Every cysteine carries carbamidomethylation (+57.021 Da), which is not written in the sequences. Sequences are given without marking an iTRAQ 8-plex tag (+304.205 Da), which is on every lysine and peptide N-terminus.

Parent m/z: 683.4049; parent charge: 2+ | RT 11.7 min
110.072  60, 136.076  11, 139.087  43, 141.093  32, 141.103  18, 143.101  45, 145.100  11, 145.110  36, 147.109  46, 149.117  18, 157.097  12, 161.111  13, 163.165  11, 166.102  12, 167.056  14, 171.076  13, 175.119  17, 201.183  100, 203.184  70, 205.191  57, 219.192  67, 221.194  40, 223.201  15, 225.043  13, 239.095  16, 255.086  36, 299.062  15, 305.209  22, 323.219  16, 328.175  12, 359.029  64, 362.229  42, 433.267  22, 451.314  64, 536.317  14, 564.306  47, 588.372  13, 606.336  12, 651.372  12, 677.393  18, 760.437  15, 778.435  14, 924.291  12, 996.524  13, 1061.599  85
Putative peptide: GAMLTHK
Confidence in the match: probable
Mods: only the fixed ones | Chemical formula: C46[13C]14H104N16[15N]2O15S | Explained intensity: 24% | Backbone bonds with an ion: 6 of 6 | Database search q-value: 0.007 | Taxon: Ctenopharyngodon idella | Measured neutral mass: 1364.795 Da
Ions assigned:
451.31  y1
110.07  H immonium
564.31  b3
362.23  b1
433.27  b2
305.21  tag ion
677.39  b4
536.32  a3
778.44  b5
588.37  y2

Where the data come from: Digest: trypsin. Spectrometer: Q Exactive.